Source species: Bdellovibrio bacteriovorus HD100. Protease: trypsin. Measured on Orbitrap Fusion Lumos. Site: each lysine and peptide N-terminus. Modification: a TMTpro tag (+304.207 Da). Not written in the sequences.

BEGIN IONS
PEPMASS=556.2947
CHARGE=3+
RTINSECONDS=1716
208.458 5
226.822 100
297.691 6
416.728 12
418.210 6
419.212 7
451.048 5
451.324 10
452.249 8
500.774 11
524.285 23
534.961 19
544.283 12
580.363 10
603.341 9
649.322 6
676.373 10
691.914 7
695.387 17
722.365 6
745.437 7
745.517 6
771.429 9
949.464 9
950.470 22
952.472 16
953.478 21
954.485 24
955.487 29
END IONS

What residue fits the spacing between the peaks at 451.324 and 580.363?
Delta = 129.039; match: glutamate (E) (residue mass 129.043).

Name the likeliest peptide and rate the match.
M[+15.9949]NTPAHDEK, probability 0.99

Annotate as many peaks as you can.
{"416.73": "y4++", "451.32": "y1", "452.25": "b1", "500.77": "y6++", "534.96": "prec-CH4SO+++", "580.36": "y2", "603.34": "b3-CH4SO", "649.32": "b3-H2O", "695.39": "y3", "771.43": "b5-CH4SO", "954.49": "b6-H2O", "955.49": "b6-H2O isotope"}

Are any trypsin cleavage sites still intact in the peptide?
The peptide contains none.

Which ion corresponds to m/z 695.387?
m/z: 695.387 | Ion: y3 | Description: the last 3 residues (DEK), charge 1+

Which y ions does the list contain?
y1, y2, y3, y4 and y6.

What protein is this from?
tRNA-specific adenosine deaminase (tadA, Q6MR63), residues 1 to 9.